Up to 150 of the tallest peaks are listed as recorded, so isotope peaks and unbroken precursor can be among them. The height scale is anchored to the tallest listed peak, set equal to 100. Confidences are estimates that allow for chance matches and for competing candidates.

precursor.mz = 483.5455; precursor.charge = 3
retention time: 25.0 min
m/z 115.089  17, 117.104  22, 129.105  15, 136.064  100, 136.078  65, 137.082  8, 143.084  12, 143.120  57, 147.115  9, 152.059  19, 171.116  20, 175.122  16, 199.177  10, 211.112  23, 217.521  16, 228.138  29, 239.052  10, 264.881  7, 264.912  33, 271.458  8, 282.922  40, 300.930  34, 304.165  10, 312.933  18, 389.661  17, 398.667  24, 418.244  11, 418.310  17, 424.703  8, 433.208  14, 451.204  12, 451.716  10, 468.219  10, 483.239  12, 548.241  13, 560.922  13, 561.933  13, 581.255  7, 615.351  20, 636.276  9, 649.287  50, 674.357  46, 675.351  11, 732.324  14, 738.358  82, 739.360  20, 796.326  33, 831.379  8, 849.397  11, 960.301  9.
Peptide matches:
  [Acetyl]-M[Oxidation]DKDTFSDFER, 85%
PTMs: acetylation on the N-terminus and oxidation on M1
Chemical formula: C61H89N15O24S
Monoisotopic mass: 1447.5926 Da
Error: +15.2 ppm
Matched intensity: 10%
Bonds covered: 3 of 10
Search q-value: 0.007
Residues whose order the peaks leave open: M1-F6, S7-F9
Peak identities:
796.326 b6
398.667 b6(2+)
389.661 b6-H2O(2+)
175.122 y1
732.324 b6-CH4SO
304.165 y2

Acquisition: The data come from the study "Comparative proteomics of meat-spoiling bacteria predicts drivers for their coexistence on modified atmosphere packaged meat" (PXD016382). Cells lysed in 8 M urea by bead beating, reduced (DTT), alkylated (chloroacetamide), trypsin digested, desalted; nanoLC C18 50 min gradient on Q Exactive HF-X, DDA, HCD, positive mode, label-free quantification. Sample details: material: bacterial cells; medium: meat simulation medium; time: exponential growth phase. Digestion of the proteins employed trypsin. Peptides were fragmented with HCD and the spectra were recorded on Q Exactive HF-X.